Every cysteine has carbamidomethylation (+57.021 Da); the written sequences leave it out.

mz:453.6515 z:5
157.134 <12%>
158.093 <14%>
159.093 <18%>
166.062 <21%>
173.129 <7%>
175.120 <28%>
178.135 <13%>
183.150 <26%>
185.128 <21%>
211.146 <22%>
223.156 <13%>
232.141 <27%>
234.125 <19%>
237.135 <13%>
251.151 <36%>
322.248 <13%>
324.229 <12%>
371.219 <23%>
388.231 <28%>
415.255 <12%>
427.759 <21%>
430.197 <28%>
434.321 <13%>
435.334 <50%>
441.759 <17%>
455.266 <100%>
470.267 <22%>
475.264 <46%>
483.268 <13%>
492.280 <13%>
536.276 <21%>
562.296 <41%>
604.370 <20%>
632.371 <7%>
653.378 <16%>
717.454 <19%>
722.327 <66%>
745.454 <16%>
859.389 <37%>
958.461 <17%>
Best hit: LHQRPLHTPIIVHCSSGVGR
Certainty: 99%
Theoretical neutral mass: 2263.2120 Da; Error: +4.0 ppm; Bonds covered: 14 of 19; Species: Homo sapiens; Order not shown by the fragments: L1-H2, Q3-P5, P9-I10, G17-V18
Identified fragments:
175.120 y1
232.141 y2
388.231 y4
475.264 y5
562.296 y6
722.327 y7
859.389 y8
430.197 y8++
958.461 y9
536.276 y10++
251.151 b2
632.371 b5
745.454 b6
441.759 b7++
492.280 b8++
158.093 y1-NH3
223.156 a2
604.370 a5
717.454 a6
183.150 int. PL-CO
211.146 int. PL
237.135 int. VH
324.229 int. PII

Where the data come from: Source species: Homo sapiens. Recorded for this sample: material: cultured colon cancer cells; method: Q Exactive LC-MS/MS. Spectra were acquired by HCD fragmentation.